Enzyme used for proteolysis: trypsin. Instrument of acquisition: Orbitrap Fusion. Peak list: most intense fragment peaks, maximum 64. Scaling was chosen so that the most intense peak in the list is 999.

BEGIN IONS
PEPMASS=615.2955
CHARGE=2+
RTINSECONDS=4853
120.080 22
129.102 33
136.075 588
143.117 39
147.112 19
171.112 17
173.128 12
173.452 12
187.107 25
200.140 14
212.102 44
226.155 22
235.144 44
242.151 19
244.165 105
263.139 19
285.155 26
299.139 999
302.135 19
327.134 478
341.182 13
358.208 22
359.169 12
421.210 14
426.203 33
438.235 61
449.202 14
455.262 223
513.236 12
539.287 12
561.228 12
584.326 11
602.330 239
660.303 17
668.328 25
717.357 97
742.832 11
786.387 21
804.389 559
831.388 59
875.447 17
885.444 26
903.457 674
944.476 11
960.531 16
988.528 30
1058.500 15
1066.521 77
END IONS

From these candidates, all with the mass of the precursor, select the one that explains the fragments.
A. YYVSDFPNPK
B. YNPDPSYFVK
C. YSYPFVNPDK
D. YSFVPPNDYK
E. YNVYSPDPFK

Candidate A. Matched b and y ions by option: 12 for A, 2 for B, 2 for C, 2 for D and 2 for E.

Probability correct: 99%
Peak identities: 120.080 Imm-F, 129.102 y1-18, 136.075 Imm-Y, 147.112 y1, 187.107 VS internal, 212.102 PN internal, 226.155 y2-18, 235.144 YV-28 internal, 244.165 y2, 263.139 YV internal, 299.139 a2, 302.135 VSD internal, 327.134 b2, 341.182 y3-17, 358.208 y3, 359.169 FPN internal, 426.203 b3, 438.235 y4-17, 449.202 VSDF internal, 455.262 y4, 513.236 b4, 602.330 y5, 717.357 y6, 804.389 y7, 885.444 y8-18, 903.457 y8, 1066.521 y9